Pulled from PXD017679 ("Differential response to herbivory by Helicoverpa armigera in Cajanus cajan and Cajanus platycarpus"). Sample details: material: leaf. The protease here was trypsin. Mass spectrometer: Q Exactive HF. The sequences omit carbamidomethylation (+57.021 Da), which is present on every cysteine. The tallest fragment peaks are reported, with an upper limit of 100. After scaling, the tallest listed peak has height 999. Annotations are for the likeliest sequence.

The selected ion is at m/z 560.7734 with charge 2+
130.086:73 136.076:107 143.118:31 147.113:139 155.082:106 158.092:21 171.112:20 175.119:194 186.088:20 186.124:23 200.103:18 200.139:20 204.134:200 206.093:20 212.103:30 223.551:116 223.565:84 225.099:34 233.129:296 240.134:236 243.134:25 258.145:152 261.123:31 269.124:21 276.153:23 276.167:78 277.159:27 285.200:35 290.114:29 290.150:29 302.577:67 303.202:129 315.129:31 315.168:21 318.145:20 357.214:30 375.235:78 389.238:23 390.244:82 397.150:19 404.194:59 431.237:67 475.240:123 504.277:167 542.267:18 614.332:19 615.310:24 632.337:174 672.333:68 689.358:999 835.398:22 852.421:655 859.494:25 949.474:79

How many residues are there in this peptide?
Residues: 11.

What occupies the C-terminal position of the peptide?
R, that is, arginine.

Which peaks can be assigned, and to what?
[(175.119, "y1 +R"), (276.167, "y2 +T"), (375.235, "y3 +V"), (504.277, "y4 +E"), (632.337, "y5 +Q"), (689.358, "y6 +G"), (852.421, "y7 +Y"), (949.474, "y8 +P"), (475.240, "y8^2"), (269.124, "b4"), (158.092, "y1-NH3"), (614.332, "y5-H2O"), (615.310, "y5-NH3"), (672.333, "y6-NH3"), (835.398, "y7-NH3"), (155.082, "internal-GP"), (186.088, "internal-GQ"), (212.103, "internal-GGP"), (233.129, "internal-PY-CO"), (261.123, "internal-PY"), (315.129, "internal-GQE"), (318.145, "internal-GPY"), (136.076, "imm. Y")]

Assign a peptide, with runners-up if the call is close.
  GGGPYGQEVTR - 0.99

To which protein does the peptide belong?
Thylakoid lumenal 15 kDa protein 1, chloroplastic (KK1_038212, A0A151RD35), residues 35 to 45.

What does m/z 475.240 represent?
The identity of the m/z 475.240 peak is y8^2: the last 8 residues (PYGQEVTR), charge 2+.